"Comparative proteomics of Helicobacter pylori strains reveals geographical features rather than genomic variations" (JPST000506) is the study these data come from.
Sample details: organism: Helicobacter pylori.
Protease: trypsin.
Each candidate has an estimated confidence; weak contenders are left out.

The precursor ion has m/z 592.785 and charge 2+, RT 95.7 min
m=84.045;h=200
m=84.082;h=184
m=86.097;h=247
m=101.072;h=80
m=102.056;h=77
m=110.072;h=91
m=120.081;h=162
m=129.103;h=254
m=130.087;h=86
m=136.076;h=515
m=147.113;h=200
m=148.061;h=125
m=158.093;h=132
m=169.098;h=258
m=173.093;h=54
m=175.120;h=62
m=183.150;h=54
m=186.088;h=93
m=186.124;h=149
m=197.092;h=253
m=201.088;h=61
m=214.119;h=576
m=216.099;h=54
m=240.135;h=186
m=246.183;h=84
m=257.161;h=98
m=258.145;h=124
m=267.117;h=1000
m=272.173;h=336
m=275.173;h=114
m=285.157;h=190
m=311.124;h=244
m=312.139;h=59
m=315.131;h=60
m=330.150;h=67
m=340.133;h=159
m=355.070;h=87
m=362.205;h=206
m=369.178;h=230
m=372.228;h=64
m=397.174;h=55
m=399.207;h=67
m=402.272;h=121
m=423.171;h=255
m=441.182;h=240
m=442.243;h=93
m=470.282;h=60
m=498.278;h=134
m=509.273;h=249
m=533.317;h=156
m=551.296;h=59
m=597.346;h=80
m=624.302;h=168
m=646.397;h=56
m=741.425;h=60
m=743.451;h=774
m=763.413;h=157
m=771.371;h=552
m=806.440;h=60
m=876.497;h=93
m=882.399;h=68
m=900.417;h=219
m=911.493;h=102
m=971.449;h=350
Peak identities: 147.113: y1, 275.173: y2, 362.205: y3, 509.273: y4, 624.302: y5, 771.371: y6, 900.417: y7, 971.449: y8, 214.119: b2, 285.157: b3, 129.103: y1-H2O, 130.087: y1-NH3, 258.145: y2-NH3, 882.399: y7-H2O, 197.092: b2-NH3, 397.174: b4-NH3, 186.124: a2, 257.161: a3, 315.131: int NAE, 84.045: imm. E-H2O, 84.082: imm. K-NH3, 101.072: imm. Q, 102.056: imm. E, 120.081: imm. F
Candidate sequences:
  VNAEFDFSQK [very high, 99%]
PTMs: none
Formula: C53H77N13O18
Calculated monoisotopic mass: 1183.5510 Da
Bond coverage: 8 of 9
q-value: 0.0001
Neutral mass: 1183.555 Da